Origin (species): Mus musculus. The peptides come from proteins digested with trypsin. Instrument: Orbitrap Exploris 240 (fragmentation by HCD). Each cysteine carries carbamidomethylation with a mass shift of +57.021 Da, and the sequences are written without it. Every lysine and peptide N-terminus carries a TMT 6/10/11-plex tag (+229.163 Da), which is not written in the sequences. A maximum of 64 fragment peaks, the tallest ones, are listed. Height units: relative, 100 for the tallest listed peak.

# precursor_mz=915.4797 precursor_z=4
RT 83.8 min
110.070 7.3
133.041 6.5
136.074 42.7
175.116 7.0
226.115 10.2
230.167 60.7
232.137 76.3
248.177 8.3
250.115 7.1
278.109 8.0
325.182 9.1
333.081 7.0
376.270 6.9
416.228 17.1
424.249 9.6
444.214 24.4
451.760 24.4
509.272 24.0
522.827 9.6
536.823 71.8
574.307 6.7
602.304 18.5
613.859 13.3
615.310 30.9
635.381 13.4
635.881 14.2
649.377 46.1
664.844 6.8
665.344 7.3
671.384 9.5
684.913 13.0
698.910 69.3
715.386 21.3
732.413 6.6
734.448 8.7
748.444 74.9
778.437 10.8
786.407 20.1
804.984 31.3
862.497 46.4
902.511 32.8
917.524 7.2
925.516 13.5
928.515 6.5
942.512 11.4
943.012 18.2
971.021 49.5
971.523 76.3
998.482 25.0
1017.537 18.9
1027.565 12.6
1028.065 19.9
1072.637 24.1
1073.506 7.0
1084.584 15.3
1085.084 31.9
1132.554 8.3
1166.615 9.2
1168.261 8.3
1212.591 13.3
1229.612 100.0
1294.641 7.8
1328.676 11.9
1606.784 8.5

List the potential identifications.
GEWIKPGAVVIDCGINYVPDDTKPN[+0.9840]GR
Assignment confidence: high, 99%

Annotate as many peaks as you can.
1229.612 = y(9); 232.137 = y(2); 971.523 = b(14)++ isotope; 748.444 = b(10)++; 536.823 = b(5)++; 698.910 = b(9)++; 230.167 = cleaved tag; 971.021 = b(14)++; 862.497 = b(12)++; 649.377 = b(8)++; 136.074 = imm. Y; 902.511 = y(6); 1085.084 = b(16)++ isotope; 804.984 = b(11)++; 615.310 = y(9)++; 444.214 = y(4); 451.760 = y(6)++; 1072.637 = b(5); 509.272 = y(7)++; 715.386 = b(4); 786.407 = int PDDTK; 1028.065 = b(15)++ isotope; 1017.537 = y(7); 602.304 = b(3); 943.012 = b(13)++ isotope; 416.228 = b(2); 1084.584 = b(16)++; 1212.591 = y(9)-NH3; 613.859 = b(7)++; 1027.565 = b(15)++; 1328.676 = y(10); 942.512 = b(13)++; 226.115 = int PGA; 424.249 = int PGAVV; 671.384 = int DTKP; 325.182 = int PGAV; 1132.554 = y(8); 278.109 = int NY; 665.344 = y(10)++ isotope; 250.115 = int NY-CO; 333.081 = int DCG; 175.116 = y(1); 1073.506 = y(17)-H2O++; 664.844 = y(10)++; 574.307 = a(3); 133.041 = imm. C(cam)

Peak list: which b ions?
b2, b3, b4, b5, b7, b8, b9, b10, b11, b12, b13, b14, b15 and b16.